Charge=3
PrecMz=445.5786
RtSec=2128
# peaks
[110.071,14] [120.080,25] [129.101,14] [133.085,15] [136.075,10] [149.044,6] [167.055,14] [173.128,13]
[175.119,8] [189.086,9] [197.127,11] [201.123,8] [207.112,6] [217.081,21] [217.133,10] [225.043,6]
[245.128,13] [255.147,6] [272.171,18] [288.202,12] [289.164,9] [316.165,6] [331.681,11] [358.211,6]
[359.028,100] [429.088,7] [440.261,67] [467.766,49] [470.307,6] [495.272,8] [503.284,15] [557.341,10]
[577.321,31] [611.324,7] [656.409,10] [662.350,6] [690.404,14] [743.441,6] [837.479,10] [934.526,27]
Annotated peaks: 175.119: y1, 272.171: y2, 440.261: y4, 577.321: y5, 289.164: y5++, 690.404: y6, 837.479: y7, 934.526: y8, 467.766: y8++, 503.284: y9++, 611.324: y11++, 201.123: b2, 255.147: y2-NH3, 173.128: a2, 189.086: internal-SE-CO, 217.081: internal-SE, 217.133: internal-PF-CO, 245.128: internal-PF, 316.165: internal-APF, 358.211: internal-PFL, 495.272: internal-PFLH, 110.071: imm H, 120.080: imm F
Ranked matches:
  ISEAPFLHPAPR, probability 99%
PTMs: none
Calculated monoisotopic mass: 1333.7143 Da
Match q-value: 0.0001
From protein: Protein TASOR 2 (TASOR2, Q5VWN6)
Taxon: Homo sapiens
Residues whose order the peaks leave open: P9-A10

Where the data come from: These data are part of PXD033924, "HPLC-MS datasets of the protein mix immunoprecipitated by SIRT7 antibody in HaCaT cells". organism=Homo sapiens. Protease used: trypsin. How were the spectra acquired? On Orbitrap Fusion, using HCD.